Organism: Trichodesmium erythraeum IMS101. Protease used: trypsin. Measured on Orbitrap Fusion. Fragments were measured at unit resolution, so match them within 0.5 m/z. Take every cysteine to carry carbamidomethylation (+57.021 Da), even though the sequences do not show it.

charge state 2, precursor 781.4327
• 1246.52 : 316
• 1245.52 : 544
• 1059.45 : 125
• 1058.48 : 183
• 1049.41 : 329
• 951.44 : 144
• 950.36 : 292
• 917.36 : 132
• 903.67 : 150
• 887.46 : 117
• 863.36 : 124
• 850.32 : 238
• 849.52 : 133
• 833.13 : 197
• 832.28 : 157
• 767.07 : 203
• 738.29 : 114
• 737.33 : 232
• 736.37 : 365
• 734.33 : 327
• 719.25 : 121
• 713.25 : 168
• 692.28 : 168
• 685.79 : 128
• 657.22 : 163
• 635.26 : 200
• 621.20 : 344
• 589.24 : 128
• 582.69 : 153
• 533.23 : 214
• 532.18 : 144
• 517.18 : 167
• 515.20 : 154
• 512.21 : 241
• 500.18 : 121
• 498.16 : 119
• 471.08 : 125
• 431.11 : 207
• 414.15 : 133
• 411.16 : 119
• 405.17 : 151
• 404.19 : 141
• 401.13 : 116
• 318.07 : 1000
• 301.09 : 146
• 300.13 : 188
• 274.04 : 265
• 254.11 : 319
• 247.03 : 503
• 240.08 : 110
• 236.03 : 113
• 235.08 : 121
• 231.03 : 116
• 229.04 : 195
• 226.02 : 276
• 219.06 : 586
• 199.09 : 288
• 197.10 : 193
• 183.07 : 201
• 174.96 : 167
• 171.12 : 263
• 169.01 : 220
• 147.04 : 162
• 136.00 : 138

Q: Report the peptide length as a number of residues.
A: The peptide is 15 residues long.

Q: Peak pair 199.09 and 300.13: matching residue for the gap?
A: The separation is 101.04, consistent with threonine (T) at residue mass 101.05.

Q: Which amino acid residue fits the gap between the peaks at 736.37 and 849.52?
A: Subtraction gives 113.15, which matches the residue mass of leucine or isoleucine (L/I) (113.08).

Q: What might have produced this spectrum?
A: VVTEGNLITGFINGK (prob. 99%)

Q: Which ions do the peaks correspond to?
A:
| m/z | ion |
|---|---|
| 147.04 | y1 |
| 318.07 | y3 |
| 431.11 | y4 |
| 635.26 | y6 |
| 736.37 | y7 |
| 849.52 | y8 |
| 199.09 | b2 |
| 300.13 | b3 |
| 713.25 | b7 |
| 414.15 | y4-NH3 |
| 719.25 | y7-NH3 |
| 1058.48 | y10-H2O |
| 1245.52 | y12-NH3 |
| 411.16 | b4-H2O |
| 171.12 | a2 |
| 401.13 | a4 |
| 1059.45 | y10-H2O iso1 |
| 1246.52 | y12-NH3 iso1 |

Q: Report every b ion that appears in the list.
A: b2, b3 and b7.

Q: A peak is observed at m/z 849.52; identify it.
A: m/z 849.52 is assigned as y8, that is, the last 8 residues (ITGFINGK), charge 1+.

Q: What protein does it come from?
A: 3-keto-disaccharide hydrolase domain-containing protein (Tery_3511, Q10YS3), residues 181 to 195.